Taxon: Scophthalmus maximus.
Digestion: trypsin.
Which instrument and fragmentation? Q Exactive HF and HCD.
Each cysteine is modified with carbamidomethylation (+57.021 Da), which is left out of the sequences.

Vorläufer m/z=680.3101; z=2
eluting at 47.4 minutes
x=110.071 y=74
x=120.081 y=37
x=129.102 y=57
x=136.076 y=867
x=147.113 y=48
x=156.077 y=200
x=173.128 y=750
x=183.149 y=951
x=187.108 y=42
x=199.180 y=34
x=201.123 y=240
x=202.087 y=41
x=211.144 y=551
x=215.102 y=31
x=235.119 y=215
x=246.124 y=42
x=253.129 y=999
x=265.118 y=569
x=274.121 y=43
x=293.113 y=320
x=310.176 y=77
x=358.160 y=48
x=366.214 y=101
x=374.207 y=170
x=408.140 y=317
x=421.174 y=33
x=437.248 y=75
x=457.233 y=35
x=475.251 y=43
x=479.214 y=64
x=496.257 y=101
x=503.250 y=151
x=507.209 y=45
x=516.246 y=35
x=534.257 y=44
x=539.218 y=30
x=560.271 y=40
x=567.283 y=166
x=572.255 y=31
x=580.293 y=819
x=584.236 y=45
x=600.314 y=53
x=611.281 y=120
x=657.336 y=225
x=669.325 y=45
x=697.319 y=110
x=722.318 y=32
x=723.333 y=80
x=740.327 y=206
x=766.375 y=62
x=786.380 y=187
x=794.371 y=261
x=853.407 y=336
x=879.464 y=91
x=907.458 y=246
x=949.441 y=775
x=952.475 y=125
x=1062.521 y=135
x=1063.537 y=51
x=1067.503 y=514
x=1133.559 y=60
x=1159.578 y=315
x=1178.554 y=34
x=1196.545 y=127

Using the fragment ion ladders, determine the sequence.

The uncharged mass of the precursor at m/z 680.3101 (2+) is 1358.606 Da.

y ladder (C-terminus first), start = water + proton (19.018):
y1 147.113: +128.095 = K
y2 310.176: +163.063 = Y
y3 496.257: +186.081 = W
y4 611.281: +115.024 = D
y5 740.327: +129.046 = E
y6 853.407: +113.080 = L/I
y7 952.475: +99.068 = V
y8 1067.503: +115.028 = D
y9 1196.545: +129.042 = E
Last y -> MH+ (whole peptide): 163.07 = Y

b series from the N-terminal end, starting value H+ (1.007):
b2 293.113: +292.106 = maybe E + Y; order not shown
b3 408.140: +115.027 = D
b4 507.209: +99.069 = V

The peptide matched here is YEDVIEDWYK; its mass is calculated as 1358.603 Da. The mass differences alone cannot distinguish L from I.

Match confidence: 99%
Fragment matches: y1-H2O at 129.102, Imm-Y at 136.076, y1 at 147.113, a2 at 265.118, b2 at 293.113, y2 at 310.176, int(IED) at 358.160, b3 at 408.140, a4 at 479.214, y3 at 496.257, b4 at 507.209, y8++ at 534.257, y4 at 611.281, y5-H2O at 722.318, y5 at 740.327, y6 at 853.407, y7 at 952.475, y8 at 1067.503, y9 at 1196.545